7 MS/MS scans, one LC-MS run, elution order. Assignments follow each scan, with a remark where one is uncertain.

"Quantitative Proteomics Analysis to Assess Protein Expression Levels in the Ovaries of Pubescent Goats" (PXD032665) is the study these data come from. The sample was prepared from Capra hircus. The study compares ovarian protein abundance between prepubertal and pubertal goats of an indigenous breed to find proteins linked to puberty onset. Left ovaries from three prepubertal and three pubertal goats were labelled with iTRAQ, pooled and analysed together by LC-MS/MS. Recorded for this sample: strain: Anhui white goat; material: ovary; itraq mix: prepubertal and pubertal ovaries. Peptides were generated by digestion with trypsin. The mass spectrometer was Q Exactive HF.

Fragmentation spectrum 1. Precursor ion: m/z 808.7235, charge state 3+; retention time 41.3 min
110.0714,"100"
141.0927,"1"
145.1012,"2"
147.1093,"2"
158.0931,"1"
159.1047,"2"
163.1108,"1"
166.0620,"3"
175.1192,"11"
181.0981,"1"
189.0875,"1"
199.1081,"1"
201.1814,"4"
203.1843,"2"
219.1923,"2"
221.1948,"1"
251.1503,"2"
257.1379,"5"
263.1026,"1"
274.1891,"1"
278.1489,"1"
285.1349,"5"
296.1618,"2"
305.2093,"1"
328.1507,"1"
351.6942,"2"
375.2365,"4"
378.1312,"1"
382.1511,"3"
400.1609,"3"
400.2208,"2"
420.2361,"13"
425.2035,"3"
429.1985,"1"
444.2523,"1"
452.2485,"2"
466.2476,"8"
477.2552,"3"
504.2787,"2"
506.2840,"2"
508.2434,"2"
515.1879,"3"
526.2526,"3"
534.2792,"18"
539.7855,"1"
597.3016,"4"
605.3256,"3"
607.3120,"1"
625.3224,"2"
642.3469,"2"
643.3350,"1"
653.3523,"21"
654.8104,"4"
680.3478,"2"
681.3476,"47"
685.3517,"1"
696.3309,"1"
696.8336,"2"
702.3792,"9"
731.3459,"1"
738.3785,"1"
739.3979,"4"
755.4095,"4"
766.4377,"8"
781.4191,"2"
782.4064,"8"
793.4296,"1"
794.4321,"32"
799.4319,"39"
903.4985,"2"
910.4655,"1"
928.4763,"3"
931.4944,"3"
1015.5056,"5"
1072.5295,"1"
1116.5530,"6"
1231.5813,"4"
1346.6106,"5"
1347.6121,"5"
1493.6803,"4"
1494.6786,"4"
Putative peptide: [iTRAQ8plex]-N[Deamidated]GGFIHFDDTSEPPTETVR, almost certain
Calculated mass: 2423.1548 Da
Precursor error: -2.5 ppm
Residues the ladder does not order: none
Explained peaks: 175.1192 y1, 274.1891 y2, 375.2365 y3, 504.2787 y4, 605.3256 y5, 702.3792 y6, 351.6942 y6^2, 799.4319 y7, 400.2208 y7^2, 928.4763 y8, 1015.5056 y9, 1116.5530 y10, 1231.5813 y11, 1346.6106 y12, 1493.6803 y13, 420.2361 b1, 477.2552 b2, 534.2792 b3, 681.3476 b4, 794.4321 b5, 931.4944 b6, 466.2476 b6^2, 539.7855 b7^2, 597.3016 b8^2, 654.8104 b9^2, 158.0931 y1-17, 685.3517 y6-17, 781.4191 y7-18, 782.4064 y7-17, 910.4655 y8-18, 696.3309 b10-18^2, 506.2840 a3, 653.3523 a4, 766.4377 a5, 903.4985 a6, 181.0981 internal PT-18, 189.0875 internal TS, 199.1081 internal PT, 251.1503 internal IH, 257.1379 internal HF-28, 263.1026 internal FD, 278.1489 internal PPT-18, 285.1349 internal HF, 296.1618 internal PPT, 328.1507 internal PTE, 378.1312 internal FDD, 400.1609 internal HFD, 425.2035 internal EPPT, 429.1985 internal PTET, 515.1879 internal HFDD, 526.2526 internal PPTET, 625.3224 internal PPTETV, 110.0714 imm(H), 696.8336 b10-18^2 13C, 1347.6121 y12 13C, 1494.6786 y13 13C

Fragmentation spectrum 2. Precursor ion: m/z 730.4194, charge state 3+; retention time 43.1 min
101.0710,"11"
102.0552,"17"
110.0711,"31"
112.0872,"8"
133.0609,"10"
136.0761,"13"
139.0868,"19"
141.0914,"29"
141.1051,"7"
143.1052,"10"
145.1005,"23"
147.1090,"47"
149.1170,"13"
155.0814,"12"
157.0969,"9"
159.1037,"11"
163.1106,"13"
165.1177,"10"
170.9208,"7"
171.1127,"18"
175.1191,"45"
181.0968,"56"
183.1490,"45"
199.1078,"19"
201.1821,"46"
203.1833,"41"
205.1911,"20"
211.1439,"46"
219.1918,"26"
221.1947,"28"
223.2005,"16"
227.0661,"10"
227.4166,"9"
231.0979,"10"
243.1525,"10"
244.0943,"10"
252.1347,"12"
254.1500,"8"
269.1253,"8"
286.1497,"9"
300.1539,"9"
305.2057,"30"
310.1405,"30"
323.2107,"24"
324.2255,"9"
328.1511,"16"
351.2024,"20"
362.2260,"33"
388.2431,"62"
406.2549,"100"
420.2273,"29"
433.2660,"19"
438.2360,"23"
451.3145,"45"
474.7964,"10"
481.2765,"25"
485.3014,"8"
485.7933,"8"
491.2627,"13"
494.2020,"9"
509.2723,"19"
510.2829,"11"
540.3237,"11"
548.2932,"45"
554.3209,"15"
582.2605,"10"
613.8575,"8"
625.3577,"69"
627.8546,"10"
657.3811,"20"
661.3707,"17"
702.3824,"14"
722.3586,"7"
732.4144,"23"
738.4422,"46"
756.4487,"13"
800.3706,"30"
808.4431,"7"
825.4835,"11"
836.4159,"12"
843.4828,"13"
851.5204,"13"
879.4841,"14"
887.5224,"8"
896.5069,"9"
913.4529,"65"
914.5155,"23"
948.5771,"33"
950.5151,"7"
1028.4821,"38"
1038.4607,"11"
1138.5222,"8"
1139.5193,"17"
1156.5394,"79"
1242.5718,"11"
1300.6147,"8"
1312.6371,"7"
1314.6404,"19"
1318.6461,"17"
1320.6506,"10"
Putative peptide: [iTRAQ8plex]-TPPGVSAPTEPLLC[Propionamide]K[iTRAQ8plex], more likely than not
Explained peaks: 451.3145 y1, 625.3577 y2, 738.4422 y3, 851.5204 y4, 948.5771 y5, 474.7964 y5^2, 406.2549 b1, 657.3811 b4, 756.4487 b5, 843.4828 b6, 914.5155 b7, 485.3014 b2-18, 896.5069 b7-18, 102.0552 imm(E)

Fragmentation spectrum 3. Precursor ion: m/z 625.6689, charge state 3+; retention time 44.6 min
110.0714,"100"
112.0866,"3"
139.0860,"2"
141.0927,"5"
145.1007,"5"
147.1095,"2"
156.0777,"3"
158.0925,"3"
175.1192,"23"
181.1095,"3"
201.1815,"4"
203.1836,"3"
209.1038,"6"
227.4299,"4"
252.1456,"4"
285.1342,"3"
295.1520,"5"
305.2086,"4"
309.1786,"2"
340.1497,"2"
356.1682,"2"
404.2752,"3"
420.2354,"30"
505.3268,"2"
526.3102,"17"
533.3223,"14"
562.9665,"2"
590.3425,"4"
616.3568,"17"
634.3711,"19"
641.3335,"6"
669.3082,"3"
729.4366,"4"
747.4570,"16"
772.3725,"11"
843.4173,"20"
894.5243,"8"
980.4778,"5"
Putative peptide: [iTRAQ8plex]-DITLFHAMDTLHR with an M+1 precursor, almost certain
Calculated mass: 1872.9823 Da
From protein: Metastasis associated 1 (MTA1, A0A452G076)
Residues the ladder does not order: T10-H12
Explained peaks: 175.1192 y1, 526.3102 y4, 641.3335 y5, 772.3725 y6, 843.4173 y7, 980.4778 y8, 420.2354 b1, 533.3223 b2, 634.3711 b3, 747.4570 b4, 894.5243 b5, 158.0925 y1-17, 295.1520 y2-17, 616.3568 b3-18, 729.4366 b4-18, 505.3268 a2, 181.1095 internal HA-28, 209.1038 internal HA, 285.1342 internal FH, 110.0714 imm(H), 112.0866 imm(R-17)

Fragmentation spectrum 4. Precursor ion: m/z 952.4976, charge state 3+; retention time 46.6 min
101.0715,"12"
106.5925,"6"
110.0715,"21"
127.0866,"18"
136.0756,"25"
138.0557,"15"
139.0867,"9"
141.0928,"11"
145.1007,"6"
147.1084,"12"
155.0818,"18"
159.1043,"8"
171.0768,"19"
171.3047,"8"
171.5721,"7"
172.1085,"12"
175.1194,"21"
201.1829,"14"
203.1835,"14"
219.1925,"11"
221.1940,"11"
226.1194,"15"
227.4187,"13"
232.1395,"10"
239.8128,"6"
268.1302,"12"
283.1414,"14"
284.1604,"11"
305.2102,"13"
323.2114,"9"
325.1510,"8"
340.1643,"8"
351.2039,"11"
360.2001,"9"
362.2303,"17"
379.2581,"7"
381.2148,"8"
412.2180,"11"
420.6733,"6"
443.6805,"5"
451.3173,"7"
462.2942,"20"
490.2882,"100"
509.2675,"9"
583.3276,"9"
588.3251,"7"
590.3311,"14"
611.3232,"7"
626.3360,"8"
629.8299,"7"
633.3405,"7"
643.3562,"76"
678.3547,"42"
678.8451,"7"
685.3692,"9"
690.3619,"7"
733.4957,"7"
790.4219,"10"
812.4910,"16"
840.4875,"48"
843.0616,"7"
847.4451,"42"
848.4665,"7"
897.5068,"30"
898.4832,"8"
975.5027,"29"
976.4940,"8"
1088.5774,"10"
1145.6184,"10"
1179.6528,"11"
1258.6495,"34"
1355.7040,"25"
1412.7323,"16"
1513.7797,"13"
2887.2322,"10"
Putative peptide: [iTRAQ8plex]-GQPGPVGPQGYTGPP[Oxidation]GLQGFP[Oxidation]GLQGR, more likely than not
Explained peaks: 175.1194 y1, 232.1395 y2, 360.2001 y3, 643.3562 y6, 790.4219 y7, 847.4451 y8, 975.5027 y9, 1088.5774 y10, 1145.6184 y11, 1258.6495 y12, 629.8299 y12^2, 1355.7040 y13, 678.3547 y13^2, 1412.7323 y14, 1513.7797 y15, 362.2303 b1, 490.2882 b2, 840.4875 b6, 897.5068 b7, 1179.6528 b10, 626.3360 y6-17, 462.2942 a2, 812.4910 a6, 127.0866 internal PG-28, 155.0818 internal PG, 171.0768 internal P[Oxidation]G, 226.1194 internal QP, 268.1302 internal GPP[Oxidation], 283.1414 internal QPG, 284.1604 internal P[Oxidation]GL, 325.1510 internal GPP[Oxidation]G, 340.1643 internal GPQG, 351.2039 internal PGPV, 381.2148 internal PP[Oxidation]GL, 412.2180 internal P[Oxidation]GLQ, 101.0715 imm(Q), 136.0756 imm(Y), 305.2102 tag ion

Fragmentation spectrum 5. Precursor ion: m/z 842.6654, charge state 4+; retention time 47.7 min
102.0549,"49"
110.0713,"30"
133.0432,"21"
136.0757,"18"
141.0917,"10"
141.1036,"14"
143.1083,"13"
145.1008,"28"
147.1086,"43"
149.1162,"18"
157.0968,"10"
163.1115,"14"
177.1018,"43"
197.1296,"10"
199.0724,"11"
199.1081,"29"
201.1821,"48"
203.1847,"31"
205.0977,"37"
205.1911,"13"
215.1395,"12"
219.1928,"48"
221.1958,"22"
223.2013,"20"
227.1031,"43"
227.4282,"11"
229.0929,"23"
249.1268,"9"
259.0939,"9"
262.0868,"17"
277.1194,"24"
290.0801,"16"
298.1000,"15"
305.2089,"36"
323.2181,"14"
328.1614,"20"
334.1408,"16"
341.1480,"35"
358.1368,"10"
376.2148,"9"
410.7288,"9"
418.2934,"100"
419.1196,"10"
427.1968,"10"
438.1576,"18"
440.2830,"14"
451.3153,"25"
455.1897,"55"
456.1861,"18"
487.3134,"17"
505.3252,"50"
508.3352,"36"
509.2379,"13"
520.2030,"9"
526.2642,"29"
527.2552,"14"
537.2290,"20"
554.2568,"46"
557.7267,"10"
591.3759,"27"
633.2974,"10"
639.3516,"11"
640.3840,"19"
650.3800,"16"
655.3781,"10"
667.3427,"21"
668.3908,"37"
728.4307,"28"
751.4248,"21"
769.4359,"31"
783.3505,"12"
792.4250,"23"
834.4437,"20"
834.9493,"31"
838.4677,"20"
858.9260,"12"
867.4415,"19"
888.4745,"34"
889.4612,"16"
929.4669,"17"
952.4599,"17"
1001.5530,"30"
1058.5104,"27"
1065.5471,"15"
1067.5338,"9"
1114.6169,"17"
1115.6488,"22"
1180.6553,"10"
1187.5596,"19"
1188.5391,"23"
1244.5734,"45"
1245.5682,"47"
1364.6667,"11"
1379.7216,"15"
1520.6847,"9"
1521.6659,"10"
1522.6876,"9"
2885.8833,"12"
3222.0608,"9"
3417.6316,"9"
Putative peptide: [iTRAQ8plex]-LSYTC[Carbamidomethyl]EEGFEIPENNVIIC[Carbamidomethyl]HM[Oxidation]GK[iTRAQ8plex] with an M+3 precursor, more likely than not or [iTRAQ8plex]-LSYTC[Carbamidomethyl]EEGFEIPENN[Deamidated]VIIC[Carbamidomethyl]HM[Oxidation]GK[iTRAQ8plex] with an M+2 precursor, less likely or [iTRAQ8plex]-LSYTC[Carbamidomethyl]EEGFEIPEN[Deamidated]NVIIC[Carbamidomethyl]HM[Oxidation]GK[iTRAQ8plex] with an M+2 precursor, less likely
The 1 Da shift has two readings: isotope or deamidation.
From protein: Complement factor H (CFH, A0A452FF76)
Explained peaks, taking the likeliest candidate: 451.3153 y1, 508.3352 y2, 655.3781 y3, 792.4250 y4, 952.4599 y5, 1065.5471 y6, 639.3516 y8^2, 418.2934 b1, 505.3252 b2, 668.3908 b3, 769.4359 b4, 929.4669 b5, 1058.5104 b6, 1187.5596 b7, 1244.5734 b8, 1520.6847 b10, 591.3759 y3-64, 728.4307 y4-64, 1001.5530 y6-64, 487.3134 b2-18, 650.3800 b3-18, 751.4248 b4-18, 328.1614 internal NNV, 334.1408 internal EGF, 358.1368 internal ENN, 419.1196 internal C[Carbamidomethyl]EE, 440.2830 internal NVII, 455.1897 internal PENN, 554.2568 internal PENNV, 667.3427 internal PENNVI, 102.0549 imm(E), 110.0713 imm(H), 133.0432 imm(C(cam)), 136.0757 imm(Y), 305.2089 tag ion, 1245.5682 b8 13C

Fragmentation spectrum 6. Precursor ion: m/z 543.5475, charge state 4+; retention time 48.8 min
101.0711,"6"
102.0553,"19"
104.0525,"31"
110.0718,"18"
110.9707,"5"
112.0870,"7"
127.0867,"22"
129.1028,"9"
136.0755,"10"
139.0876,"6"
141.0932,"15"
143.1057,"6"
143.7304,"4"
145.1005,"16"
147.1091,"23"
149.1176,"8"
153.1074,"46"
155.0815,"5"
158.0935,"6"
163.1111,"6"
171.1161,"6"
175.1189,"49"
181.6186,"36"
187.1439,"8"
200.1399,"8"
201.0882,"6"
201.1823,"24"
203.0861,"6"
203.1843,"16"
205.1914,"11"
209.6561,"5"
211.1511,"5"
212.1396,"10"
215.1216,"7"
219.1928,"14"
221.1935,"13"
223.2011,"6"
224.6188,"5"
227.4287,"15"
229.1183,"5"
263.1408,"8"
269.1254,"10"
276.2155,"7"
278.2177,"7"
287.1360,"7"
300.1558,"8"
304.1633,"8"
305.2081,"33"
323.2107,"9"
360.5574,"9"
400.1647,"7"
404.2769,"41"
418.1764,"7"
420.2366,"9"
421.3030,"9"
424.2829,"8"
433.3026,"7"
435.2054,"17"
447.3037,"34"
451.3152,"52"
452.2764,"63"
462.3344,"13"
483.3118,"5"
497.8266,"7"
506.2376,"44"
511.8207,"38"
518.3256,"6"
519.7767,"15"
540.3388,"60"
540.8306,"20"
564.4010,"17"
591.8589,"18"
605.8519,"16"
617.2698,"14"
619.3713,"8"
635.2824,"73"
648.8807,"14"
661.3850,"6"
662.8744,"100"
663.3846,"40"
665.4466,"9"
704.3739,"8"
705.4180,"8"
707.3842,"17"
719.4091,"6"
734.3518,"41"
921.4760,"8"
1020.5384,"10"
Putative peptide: [iTRAQ8plex]-VK[iTRAQ8plex]E[Carbamidomethyl]GMNIVEAMER, about even or [iTRAQ8plex]-VK[iTRAQ8plex]EGM[Carbamidomethyl]NIVEAMER, less likely
The peaks do not settle the modification site.
Explained peaks, taking the likeliest candidate: 175.1189 y1, 304.1633 y2, 435.2054 y3, 506.2376 y4, 635.2824 y5, 734.3518 y6, 404.2769 b1, 511.8207 b3^2, 540.3388 b4^2, 605.8519 b5^2, 662.8744 b6^2, 719.4091 b7^2, 158.0935 y1-17, 287.1360 y2-17, 418.1764 y3-17, 617.2698 y5-18, 300.1558 internal VEA, 102.0553 imm(E), 104.0525 imm(M), 112.0870 imm(R-17)

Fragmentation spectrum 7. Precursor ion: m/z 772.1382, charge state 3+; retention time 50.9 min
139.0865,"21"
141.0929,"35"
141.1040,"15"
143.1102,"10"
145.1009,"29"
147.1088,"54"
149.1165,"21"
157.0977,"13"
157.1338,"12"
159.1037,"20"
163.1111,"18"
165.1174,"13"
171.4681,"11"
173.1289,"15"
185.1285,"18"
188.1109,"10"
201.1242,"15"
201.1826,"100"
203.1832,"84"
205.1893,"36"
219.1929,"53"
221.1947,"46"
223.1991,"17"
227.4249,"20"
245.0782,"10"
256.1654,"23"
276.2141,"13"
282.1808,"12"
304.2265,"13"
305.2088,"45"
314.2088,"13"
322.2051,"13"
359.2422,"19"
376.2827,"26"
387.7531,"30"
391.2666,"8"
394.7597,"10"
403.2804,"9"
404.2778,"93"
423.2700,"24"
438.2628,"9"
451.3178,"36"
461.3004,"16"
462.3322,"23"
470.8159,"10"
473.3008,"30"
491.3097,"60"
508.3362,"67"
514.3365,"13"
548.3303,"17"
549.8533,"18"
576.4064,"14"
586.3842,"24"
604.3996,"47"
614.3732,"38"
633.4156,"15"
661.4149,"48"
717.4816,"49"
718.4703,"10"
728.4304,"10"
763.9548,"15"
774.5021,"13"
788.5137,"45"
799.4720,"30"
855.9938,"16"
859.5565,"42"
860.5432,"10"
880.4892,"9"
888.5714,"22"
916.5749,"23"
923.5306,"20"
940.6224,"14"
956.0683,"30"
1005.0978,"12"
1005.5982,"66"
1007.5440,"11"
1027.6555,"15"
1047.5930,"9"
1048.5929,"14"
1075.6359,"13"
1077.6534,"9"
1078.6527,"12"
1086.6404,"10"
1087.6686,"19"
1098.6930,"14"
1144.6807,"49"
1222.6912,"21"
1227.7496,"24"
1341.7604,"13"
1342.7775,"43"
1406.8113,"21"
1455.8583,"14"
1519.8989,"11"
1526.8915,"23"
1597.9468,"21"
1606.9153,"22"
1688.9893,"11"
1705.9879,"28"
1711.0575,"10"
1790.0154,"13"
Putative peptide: no reliable match